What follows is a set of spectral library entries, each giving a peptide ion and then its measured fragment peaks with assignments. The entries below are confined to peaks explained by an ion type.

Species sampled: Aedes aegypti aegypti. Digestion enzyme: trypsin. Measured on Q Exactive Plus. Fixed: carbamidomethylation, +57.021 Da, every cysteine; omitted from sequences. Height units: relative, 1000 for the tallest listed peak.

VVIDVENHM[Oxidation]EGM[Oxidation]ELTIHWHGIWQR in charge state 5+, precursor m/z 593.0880
#1 102.055, Intensität 50 immonium E
#2 110.072, Intensität 262 immonium H
#3 159.091, Intensität 35 immonium W
#4 171.149, Intensität 1000 a2
#5 175.119, Intensität 86 y1
#6 185.165, Intensität 141 internal VI-28
#7 187.107, Intensität 204 internal DV-28
#8 199.144, Intensität 432 b2
#9 201.123, Intensität 149 internal ID-28
#10 213.160, Intensität 44 internal VI
#11 215.102, Intensität 55 internal DV
#12 229.118, Intensität 215 internal ID
#13 324.144, Intensität 60 internal HW
#14 328.186, Intensität 45 internal VID
#15 352.198, Intensität 40 internal TIH
#16 489.258, Intensität 83 y3
#17 491.752, Intensität 43 y7^2+
#18 560.282, Intensität 195 y8^2+
#19 616.825, Intensität 48 y9^2+
#20 659.361, Intensität 203 y5
#21 667.347, Intensität 158 y10^2+
#22 723.888, Intensität 94 y11^2+
#23 731.672, Intensität 41 y17^3+
#24 769.687, Intensität 37 y18^3+
#25 788.412, Intensität 63 y12^2+
#26 788.915, Intensität 84 y12^2+ iso1
#27 796.419, Intensität 289 y6
#28 812.703, Intensität 47 y19^3+
#29 845.728, Intensität 48 y20^3+
#30 846.056, Intensität 96 y20^3+ iso1
#31 884.068, Intensität 99 y21^3+
#32 884.402, Intensität 191 y21^3+ iso1
#33 982.501, Intensität 209 y7
#34 1119.556, Intensität 109 y8
How sure: 99%

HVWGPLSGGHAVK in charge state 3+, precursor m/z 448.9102
#1 110.072, Intensität 490 immonium H
#2 129.102, Intensität 74 y1-18
#3 130.086, Intensität 70 y1-17
#4 147.112, Intensität 100 y1
#5 159.092, Intensität 37 immonium W
#6 209.104, Intensität 44 internal HA
#7 209.139, Intensität 226 a2
#8 237.134, Intensität 167 b2
#9 246.181, Intensität 26 y2
#10 252.108, Intensität 39 internal GGH
#11 266.125, Intensität 31 internal GHA
#12 284.664, Intensität 23 y6^2+
#13 289.148, Intensität 35 b5^2+
#14 317.219, Intensität 46 y3
#15 323.146, Intensität 87 internal GGHA
#16 328.180, Intensität 83 y7^2+
#17 339.140, Intensität 57 internal SGGH
#18 341.158, Intensität 10 internal WGP
#19 405.204, Intensität 33 b3-18
#20 433.249, Intensität 25 y9^2+
#21 454.275, Intensität 15 y4
#22 480.235, Intensität 1000 b4
#23 511.299, Intensität 40 y5
#24 514.756, Intensität 12 b10^2+
#25 568.320, Intensität 132 y6
#26 577.291, Intensität 11 b5
#27 637.343, Intensität 34 y7-18
#28 655.350, Intensität 432 y7
#29 662.376, Intensität 25 a6
#30 690.368, Intensität 50 b6
#31 768.434, Intensität 75 y8
#32 865.489, Intensität 11 y9
#33 922.508, Intensität 36 y10
How sure: 99%